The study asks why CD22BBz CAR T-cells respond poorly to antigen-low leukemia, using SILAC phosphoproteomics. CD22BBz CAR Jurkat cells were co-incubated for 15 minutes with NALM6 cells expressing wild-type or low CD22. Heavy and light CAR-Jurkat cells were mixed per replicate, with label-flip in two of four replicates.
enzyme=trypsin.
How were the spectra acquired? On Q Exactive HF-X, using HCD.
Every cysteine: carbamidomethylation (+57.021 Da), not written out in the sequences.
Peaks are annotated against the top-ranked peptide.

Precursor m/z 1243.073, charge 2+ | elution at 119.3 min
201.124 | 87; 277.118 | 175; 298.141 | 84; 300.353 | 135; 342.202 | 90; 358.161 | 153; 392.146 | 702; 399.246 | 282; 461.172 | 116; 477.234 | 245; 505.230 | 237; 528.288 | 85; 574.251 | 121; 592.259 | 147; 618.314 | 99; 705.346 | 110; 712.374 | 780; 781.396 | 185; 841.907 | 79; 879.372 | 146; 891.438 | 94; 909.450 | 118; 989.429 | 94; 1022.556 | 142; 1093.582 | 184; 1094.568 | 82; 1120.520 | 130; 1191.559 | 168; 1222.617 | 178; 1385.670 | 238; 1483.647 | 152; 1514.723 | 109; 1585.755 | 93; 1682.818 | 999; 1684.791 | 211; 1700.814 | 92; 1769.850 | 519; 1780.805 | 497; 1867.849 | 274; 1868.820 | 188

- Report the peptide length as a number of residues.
  21 residues.

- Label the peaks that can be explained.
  {"1682.818": "y15-H3PO4", "712.374": "y6", "392.146": "b3", "1769.850": "y16-H3PO4", "1780.805": "y15", "399.246": "y3", "477.234": "a4", "1385.670": "y12-H3PO4", "505.230": "b4", "781.396": "y7-H3PO4", "1093.582": "y10-H3PO4", "1222.617": "y11-H3PO4", "277.118": "b2", "1191.559": "y10", "358.161": "int(EDL)", "1483.647": "y12", "879.372": "y7", "1120.520": "y9", "909.450": "y8-H3PO4", "705.346": "b6", "1514.723": "y13-H3PO4", "618.314": "b5", "989.429": "y8-H2O", "1585.755": "y14-H3PO4", "342.202": "int(DLL)", "201.124": "int(LS)", "528.288": "y4", "298.141": "int(PAE)", "841.907": "y15-H3PO4²⁺"}

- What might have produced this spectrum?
  FEDLLSPAEYEALQS[Phospho]PSEAFR[Label:13C(6)]
Reliability: 0.99